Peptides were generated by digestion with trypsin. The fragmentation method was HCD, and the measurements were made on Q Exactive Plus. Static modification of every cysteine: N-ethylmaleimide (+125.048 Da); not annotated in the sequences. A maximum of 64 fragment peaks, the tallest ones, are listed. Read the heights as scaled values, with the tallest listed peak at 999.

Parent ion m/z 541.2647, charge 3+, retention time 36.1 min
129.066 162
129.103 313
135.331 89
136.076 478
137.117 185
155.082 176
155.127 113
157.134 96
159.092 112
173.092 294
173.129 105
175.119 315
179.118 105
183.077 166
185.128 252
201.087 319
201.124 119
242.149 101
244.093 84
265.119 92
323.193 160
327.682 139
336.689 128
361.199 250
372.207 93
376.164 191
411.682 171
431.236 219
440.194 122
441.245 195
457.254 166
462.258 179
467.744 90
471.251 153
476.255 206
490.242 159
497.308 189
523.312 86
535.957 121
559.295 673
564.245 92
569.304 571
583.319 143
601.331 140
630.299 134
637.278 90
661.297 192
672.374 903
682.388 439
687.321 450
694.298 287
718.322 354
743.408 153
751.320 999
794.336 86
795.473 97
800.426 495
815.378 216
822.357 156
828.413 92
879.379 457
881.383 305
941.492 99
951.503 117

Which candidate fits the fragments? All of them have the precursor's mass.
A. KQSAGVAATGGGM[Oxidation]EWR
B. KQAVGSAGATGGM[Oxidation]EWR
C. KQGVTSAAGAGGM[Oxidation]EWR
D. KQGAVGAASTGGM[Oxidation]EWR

Answer: C (KQGVTSAAGAGGM[Oxidation]EWR).

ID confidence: 99%
Interpreted peaks:
159.092 immonium W
175.119 y1+
327.682 b7-H2O++
336.689 b7++
361.199 y2+
372.207 b8++
376.164 y6++
411.682 y7++
440.194 y8++
490.242 y3+
583.319 b6-H2O+
601.331 b6+
630.299 y5-CH4SO+
637.278 y4+
672.374 b7+
687.321 y6-CH4SO+
694.298 y5+
743.408 b8+
751.320 y6+
800.426 b9+
815.378 y8-CH4SO+
822.357 y7+
879.379 y8+